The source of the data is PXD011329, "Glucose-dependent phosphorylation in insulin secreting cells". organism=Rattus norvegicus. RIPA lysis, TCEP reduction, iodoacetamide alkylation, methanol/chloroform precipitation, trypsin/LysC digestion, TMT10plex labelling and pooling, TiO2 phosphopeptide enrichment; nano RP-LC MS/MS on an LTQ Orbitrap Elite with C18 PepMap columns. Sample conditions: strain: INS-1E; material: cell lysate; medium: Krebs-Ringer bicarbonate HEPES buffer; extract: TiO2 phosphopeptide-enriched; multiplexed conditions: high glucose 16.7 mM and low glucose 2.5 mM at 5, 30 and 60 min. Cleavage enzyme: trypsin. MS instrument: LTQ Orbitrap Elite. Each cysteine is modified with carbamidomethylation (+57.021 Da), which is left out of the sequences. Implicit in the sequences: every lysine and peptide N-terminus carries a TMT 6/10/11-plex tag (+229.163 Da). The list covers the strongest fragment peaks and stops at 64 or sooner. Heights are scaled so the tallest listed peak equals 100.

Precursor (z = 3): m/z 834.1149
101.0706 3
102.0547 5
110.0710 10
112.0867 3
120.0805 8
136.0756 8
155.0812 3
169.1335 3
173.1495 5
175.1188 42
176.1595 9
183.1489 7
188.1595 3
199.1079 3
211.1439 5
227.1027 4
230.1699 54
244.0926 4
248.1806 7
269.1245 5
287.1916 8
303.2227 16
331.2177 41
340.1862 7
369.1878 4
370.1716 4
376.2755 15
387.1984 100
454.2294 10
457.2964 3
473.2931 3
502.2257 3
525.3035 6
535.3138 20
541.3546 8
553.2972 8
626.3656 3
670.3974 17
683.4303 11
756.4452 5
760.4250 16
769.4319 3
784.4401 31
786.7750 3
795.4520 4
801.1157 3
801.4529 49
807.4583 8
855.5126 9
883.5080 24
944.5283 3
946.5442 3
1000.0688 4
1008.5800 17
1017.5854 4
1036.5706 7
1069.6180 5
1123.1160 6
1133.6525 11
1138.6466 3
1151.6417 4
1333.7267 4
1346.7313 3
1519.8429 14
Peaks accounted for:
ion	m/z
imm. E	102.0547
imm. R-NH3	112.0867
internal PG	155.0812
y1	175.1188
internal PL-CO	183.1489
internal PL	211.1439
tag ion	230.1699
internal EN	244.0926
internal PGN	269.1245
a1	303.2227
b1	331.2177
internal PLE	340.1862
y3-H2O	369.1878
y3-NH3	370.1716
y3	387.1984
internal PLEN	454.2294
internal KD	473.2931
y4	502.2257
y7^2	535.3138
b3	541.3546
internal PLENV	553.2972
y9-H3PO4^2	626.3656
b4	670.3974
internal PIKD	683.4303
a5	756.4452
y12-H3PO4^2	760.4250
b5	784.4401
prec-H3PO4^3	801.4529
a6	855.5126
b6	883.5080
b15-H3PO4^2	1008.5800
y17-H3PO4^2	1036.5706
y7	1069.6180
y8-H3PO4	1138.6466
b11-H3PO4	1333.7267
y12-H3PO4	1519.8429
Match: TPLENVPGNLS[Phospho]PIKDPDR
P(correct): 99%
Other possibilities: none in contention
Modified residues: phosphorylation on S11
Theoretical neutral mass: 2499.3140 Da
Backbone bonds with an ion: 9 of 17
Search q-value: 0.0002
Protein match: Neurobeachin (Nbea, A0A8I6AP41)
Location: 1508-1525
Observed mass: 2499.323 Da
Order not fixed by the main ion series: P2-L3, P7-S11, P12-K14, P16-D17